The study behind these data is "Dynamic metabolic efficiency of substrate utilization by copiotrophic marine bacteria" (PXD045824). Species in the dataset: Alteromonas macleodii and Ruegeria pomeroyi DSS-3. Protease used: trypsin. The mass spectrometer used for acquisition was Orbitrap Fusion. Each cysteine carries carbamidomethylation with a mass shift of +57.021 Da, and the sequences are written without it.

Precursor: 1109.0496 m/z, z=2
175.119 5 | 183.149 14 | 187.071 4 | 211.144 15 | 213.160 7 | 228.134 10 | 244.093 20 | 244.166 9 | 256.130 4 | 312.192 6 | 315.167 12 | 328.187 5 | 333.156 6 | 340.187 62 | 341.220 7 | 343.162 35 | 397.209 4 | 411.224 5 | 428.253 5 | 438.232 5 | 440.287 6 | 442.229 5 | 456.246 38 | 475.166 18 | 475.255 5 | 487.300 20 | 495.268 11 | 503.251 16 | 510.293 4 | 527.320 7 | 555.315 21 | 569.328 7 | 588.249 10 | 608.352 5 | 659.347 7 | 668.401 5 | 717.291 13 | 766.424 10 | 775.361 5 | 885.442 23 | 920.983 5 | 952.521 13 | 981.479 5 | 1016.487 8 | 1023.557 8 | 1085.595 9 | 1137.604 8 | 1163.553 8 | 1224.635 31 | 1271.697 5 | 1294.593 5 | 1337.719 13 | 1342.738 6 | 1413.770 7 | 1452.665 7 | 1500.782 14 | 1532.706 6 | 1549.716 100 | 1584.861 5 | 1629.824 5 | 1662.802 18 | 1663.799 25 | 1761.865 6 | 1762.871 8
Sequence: DAGVLVLPGTMFMPEGDLAGAR
Certainty: confident
PTMs: none
Formula: C97H157N25O30S2
Precursor error: -5.6 ppm
Share of listed intensity explained: 57%
Cleavages seen: 14 of 21
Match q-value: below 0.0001
Taxon: Ruegeria pomeroyi
Order taken from the database: D1-A2, G9-T10, P14-E15, G16-D17, L18-A21
Annotation:
175.119 y1
183.149 internal-LP-CO
187.071 b2
211.144 internal-LP
213.160 internal-VL
228.134 internal-AGV
244.093 b3
256.130 internal-PGT
315.167 a4
341.220 internal-AGVL
343.162 b4
428.253 a5
438.232 b5-H2O
456.246 b5
487.300 y5
527.320 a6
555.315 b6
659.347 y7
668.401 b7
775.361 y15(2+)
885.442 y9
1016.487 y10
1163.553 y11
1294.593 y12
1452.665 y14
1549.716 y15
1662.802 y16
1663.799 y16 M+1
1761.865 y17
1762.871 y17 M+1